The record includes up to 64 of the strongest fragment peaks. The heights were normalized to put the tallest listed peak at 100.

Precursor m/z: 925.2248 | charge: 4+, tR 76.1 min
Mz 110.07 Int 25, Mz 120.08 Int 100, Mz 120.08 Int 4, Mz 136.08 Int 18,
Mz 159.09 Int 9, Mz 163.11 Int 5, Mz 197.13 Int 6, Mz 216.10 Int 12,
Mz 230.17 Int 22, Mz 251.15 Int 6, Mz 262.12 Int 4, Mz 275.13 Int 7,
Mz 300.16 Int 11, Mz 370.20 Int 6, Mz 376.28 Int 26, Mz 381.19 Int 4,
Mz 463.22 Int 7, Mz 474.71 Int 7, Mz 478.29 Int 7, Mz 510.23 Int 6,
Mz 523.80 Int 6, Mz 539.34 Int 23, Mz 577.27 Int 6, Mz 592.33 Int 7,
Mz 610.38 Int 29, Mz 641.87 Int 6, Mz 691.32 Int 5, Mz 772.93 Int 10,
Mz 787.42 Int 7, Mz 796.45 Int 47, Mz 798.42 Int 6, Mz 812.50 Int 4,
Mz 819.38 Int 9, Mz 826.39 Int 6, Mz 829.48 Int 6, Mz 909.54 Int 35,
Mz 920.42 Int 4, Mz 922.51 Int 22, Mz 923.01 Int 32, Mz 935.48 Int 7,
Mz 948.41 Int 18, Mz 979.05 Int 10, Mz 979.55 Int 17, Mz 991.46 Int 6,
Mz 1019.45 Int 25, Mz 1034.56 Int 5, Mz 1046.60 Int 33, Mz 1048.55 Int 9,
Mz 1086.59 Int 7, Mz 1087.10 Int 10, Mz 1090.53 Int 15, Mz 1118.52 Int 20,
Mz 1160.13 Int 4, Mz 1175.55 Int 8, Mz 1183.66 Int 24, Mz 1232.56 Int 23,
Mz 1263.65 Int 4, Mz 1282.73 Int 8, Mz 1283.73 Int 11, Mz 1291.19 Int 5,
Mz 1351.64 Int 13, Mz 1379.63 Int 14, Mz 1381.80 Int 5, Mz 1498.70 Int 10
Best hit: YRQENQEAVGGFFSQIGELYVVHHLWAYK[TMT6plex], 99%
Monoisotopic mass: 3696.8680 Da
Precursor mass error: +0.6 ppm
Share of listed intensity explained: 90%
Cleavages seen: 23 of 28
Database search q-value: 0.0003
Peak assignments: 120.08 imm. F, 796.45 y4, 909.54 y5, 1046.60 y6, 923.01 y13++ 13C, 610.38 y3, 376.28 y1, 1019.45 b8, 110.07 imm. H, 1183.66 y7, 1232.56 b11, 539.34 y2, 230.17 intact tag, 922.51 y13++, 1118.52 b9, 948.41 b7, 136.08 imm. Y, 979.55 y14++ 13C, 1090.53 a9, 1379.63 b12, 1351.64 a12, 216.10 int SQ, 300.16 int EAV, 1283.73 y8 13C, 979.05 y14++, 1087.10 y16++ 13C, 772.93 y10++, 159.09 imm. W, 819.38 b6, 1175.55 b10, 1282.73 y8, 474.71 b7++, 463.22 int GELY, 1086.59 y16++, 275.13 int HH, 592.33 y7++, 510.23 b8++, 991.46 a8, 577.27 b4, 523.80 y6++, 641.87 y8++, 829.48 y11++, 251.15 int HL, 1034.56 y15-NH3++, 691.32 b5, 1381.80 y9, 262.12 int GGF, 920.42 a7, 1160.13 y17++

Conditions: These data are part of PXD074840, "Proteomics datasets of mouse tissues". The sample analysed here came from Mus musculus. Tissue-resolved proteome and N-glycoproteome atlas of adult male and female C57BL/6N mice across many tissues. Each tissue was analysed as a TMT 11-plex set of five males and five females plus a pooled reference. The sample: strain: C57BL/6N; sex: male and female mixed in TMT set. Protease for the digest: trypsin. Peptides were fragmented with HCD and the spectra were recorded on Orbitrap Exploris 240.